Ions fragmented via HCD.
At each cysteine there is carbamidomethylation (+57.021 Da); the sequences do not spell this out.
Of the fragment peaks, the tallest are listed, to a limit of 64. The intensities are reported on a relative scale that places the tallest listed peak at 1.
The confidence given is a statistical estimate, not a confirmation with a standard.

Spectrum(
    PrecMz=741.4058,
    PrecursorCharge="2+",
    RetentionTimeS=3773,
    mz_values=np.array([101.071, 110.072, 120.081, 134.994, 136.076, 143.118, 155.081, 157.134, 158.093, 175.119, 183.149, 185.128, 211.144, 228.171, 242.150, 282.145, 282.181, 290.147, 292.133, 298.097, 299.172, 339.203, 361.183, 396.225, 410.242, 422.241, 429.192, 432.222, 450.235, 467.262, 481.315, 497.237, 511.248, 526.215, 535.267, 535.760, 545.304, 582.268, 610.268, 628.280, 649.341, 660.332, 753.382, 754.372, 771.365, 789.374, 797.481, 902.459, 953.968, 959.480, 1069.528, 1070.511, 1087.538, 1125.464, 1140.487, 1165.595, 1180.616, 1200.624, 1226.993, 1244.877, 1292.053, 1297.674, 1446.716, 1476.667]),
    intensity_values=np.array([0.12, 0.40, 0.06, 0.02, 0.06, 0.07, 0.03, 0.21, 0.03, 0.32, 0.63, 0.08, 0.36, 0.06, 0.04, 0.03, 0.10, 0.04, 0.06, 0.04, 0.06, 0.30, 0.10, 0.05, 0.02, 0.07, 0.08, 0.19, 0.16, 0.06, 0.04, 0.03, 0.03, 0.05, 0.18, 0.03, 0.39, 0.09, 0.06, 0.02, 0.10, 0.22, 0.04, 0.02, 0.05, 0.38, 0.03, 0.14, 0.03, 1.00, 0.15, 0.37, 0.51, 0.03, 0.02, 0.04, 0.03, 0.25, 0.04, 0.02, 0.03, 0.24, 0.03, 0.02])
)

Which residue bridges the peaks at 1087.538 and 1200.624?
They sit 113.086 apart, and that matches leucine or isoleucine (L/I) (residue mass 113.084).

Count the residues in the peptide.
Peptide length = 14 residues.

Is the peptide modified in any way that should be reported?
No, nothing to report.

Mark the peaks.
mz,ion
175.12,y1
290.15,y2
361.18,y3
432.22,y4
545.30,y5
660.33,y6
789.37,y7
902.46,y8
959.48,y9
1087.54,y10
1200.62,y11
1297.67,y12
649.34,y12^2+
185.13,b2
282.18,b3
158.09,y1-NH3
771.37,y7-H2O
1069.53,y10-H2O
1070.51,y10-NH3
535.27,y10-H2O^2+
535.76,y10-NH3^2+
157.13,a2
183.15,internal-LP-CO
211.14,internal-LP
242.15,internal-LQ
299.17,internal-LQG
339.20,internal-PLQ
396.23,internal-PLQG
101.07,Imm-Q

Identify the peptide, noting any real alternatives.
ALPLQGLEDLAADR (0.99)

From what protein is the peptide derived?
Microtubule-actin cross-linking factor 1, isoforms 1/2/3/4/5 (MACF1, Q9UPN3), residues 4776 to 4789.

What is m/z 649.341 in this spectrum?
mz=649.341; ion=y12^2+; description=the last 12 residues (PLQGLEDLAADR), charge 2+

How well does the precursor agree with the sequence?
The error is +5.7 ppm relative to the theoretical m/z of 741.4016.

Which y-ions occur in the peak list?
y1, y2, y3, y4, y5, y6, y7, y8, y9, y10, y11 and y12.